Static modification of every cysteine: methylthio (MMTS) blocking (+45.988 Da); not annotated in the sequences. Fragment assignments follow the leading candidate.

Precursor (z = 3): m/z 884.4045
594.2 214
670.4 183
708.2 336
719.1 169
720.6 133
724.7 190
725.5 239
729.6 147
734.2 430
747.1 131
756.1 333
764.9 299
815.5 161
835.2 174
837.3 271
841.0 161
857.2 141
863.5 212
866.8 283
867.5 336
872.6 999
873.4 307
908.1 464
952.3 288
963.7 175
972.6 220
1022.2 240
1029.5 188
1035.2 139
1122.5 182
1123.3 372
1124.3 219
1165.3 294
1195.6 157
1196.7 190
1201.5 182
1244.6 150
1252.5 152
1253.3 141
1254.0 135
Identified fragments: 594.2 -> y5, 708.2 -> y6, 729.6 -> b13++, 764.9 -> b14++, 815.5 -> b15++, 837.3 -> y7, 872.6 -> b16++, 908.1 -> b17++ or y8, 972.6 -> b18++, 1022.2 -> y9, 1029.5 -> b19++, 1122.5 -> b21++, 1123.3 -> y10, 1124.3 -> y10 isotope
Candidates, best first:
#1 GHLDNISNNMFLTATNAENGEM(ox)NK (prob. 90%)
Chemical formula: C108H171N33O41S2; Mass error: +6.2 ppm; Bonds covered: 8 of 23; Neutral mass: 2650.192 Da

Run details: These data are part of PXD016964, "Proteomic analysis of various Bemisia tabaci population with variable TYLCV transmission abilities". Origin (species): Bemisia tabaci. Adults ground in liquid nitrogen, TCA-acetone precipitation, urea solubilisation, DTT reduction, MMTS blocking, trypsin digestion, SPE desalting; nanoLC C18 on LTQ Orbitrap Velos, top-10 DDA, triplicate injections with blanks. Experimental condition: material: whole adult insects; medium: cotton seedlings. Protease used: trypsin. Measurements were performed with LTQ Orbitrap Velos as the instrument. MS2 resolution: low (0.5 m/z tolerance).